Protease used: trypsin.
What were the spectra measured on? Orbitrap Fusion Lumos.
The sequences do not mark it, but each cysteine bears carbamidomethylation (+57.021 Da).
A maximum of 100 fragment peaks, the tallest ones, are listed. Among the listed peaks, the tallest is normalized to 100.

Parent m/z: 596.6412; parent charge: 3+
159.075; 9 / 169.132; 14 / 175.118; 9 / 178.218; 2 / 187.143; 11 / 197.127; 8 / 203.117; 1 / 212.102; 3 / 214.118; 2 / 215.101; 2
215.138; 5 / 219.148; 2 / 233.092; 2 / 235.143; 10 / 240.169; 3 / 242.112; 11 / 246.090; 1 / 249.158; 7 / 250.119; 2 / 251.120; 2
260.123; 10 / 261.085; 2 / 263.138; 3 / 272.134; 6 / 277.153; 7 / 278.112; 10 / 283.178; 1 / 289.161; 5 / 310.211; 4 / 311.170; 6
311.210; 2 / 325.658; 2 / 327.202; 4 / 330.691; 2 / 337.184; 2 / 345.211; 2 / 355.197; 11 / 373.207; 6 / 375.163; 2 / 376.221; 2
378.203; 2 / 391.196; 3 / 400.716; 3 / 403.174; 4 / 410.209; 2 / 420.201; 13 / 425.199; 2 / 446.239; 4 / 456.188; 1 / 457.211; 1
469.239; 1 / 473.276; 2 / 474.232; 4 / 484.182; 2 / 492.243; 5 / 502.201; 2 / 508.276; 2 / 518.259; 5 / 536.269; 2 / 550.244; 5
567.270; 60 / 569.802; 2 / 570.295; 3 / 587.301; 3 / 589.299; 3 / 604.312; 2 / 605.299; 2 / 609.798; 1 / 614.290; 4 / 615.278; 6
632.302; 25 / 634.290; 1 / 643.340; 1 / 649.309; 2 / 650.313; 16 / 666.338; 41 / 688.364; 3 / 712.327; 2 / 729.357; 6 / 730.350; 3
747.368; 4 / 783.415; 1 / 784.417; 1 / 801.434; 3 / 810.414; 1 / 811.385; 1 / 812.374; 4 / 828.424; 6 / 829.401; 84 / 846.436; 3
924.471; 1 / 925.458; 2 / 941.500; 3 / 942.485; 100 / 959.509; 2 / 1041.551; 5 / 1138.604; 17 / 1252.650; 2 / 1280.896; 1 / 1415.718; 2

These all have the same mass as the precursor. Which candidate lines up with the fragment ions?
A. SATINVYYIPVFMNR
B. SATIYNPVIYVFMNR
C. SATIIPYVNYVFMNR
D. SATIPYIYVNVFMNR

Candidate B. b and y ions matched to peaks: 9 for A, 20 for B, 11 for C and 9 for D.

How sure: confident, 99%
Marked peaks:
  175.12 y1
  289.16 y2
  420.20 y3
  567.27 y4
  666.34 y5
  829.40 y6
  942.49 y7
  1041.55 y8
  1138.60 y9
  569.80 y9 2+
  1252.65 y10
  1415.72 y11
  159.08 b2
  260.12 b3
  373.21 b4
  536.27 b5
  650.31 b6
  747.37 b7
  846.44 b8
  959.51 b9
  272.13 y2-NH3
  403.17 y3-NH3
  550.24 y4-NH3
  649.31 y5-NH3
  812.37 y6-NH3
  925.46 y7-NH3
  242.11 b3-H2O
  355.20 b4-H2O
  518.26 b5-H2O
  632.30 b6-H2O
  729.36 b7-H2O
  828.42 b8-H2O
  941.50 b9-H2O
  345.21 a4
  508.28 a5
  169.13 internal-PV-CO
  187.14 internal-TI-CO
  197.13 internal-PV
  212.10 internal-NP
  215.14 internal-TI
  235.14 internal-YV-CO
  246.09 internal-MN
  249.16 internal-IY-CO
  250.12 internal-YN-CO
  263.14 internal-YV
  277.15 internal-IY
  278.11 internal-YN
  310.21 internal-PVI
  311.17 internal-NPV
  375.16 internal-YNP
  376.22 internal-VIY
  378.20 internal-TIY
  391.20 internal-IYN
  410.21 internal-YVF
  473.28 internal-PVIY
  474.23 internal-YNPV
  492.24 internal-TIYN